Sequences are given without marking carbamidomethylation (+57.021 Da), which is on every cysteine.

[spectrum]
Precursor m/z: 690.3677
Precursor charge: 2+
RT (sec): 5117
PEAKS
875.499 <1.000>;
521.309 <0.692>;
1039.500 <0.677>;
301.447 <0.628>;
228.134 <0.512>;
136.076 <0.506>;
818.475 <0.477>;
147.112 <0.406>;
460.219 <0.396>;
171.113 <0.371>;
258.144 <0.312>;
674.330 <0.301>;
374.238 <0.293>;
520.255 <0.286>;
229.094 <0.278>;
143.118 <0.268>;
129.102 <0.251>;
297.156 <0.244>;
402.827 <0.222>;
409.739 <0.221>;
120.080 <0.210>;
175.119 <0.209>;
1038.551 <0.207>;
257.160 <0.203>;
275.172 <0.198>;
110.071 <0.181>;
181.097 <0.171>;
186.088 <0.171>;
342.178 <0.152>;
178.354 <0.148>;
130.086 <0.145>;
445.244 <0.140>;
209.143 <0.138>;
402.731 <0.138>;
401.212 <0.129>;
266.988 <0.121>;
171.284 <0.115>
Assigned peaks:
ion	m/z
y1	147.112
y2	275.172
y3	374.238
y4	521.309
y7	818.475
y7++	409.739
y8	875.499
y9	1038.551
b2	171.113
b3	228.134
b4	342.178
y1-H2O	129.102
y1-NH3	130.086
y2-H2O	257.160
y2-NH3	258.144
a2	143.118
GGN internal	229.094
PTVF internal	445.244
immonium F	120.080
immonium Y	136.076
Candidate sequences:
1. IGGNYGPTVFVQK (99%)
Chemical formula: C64H98N16O18; Calculated mass: 1378.7245 Da; Error: -2.6 ppm; Bond coverage: 9 of 12; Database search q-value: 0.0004; Precursor neutral mass: 1378.721 Da; Order not shown by the fragments: I1-G2, P7-V9

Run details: Species: Sus scrofa domesticus. Protease used: trypsin. Note that the data were acquired on Q Exactive HF with HCD fragmentation.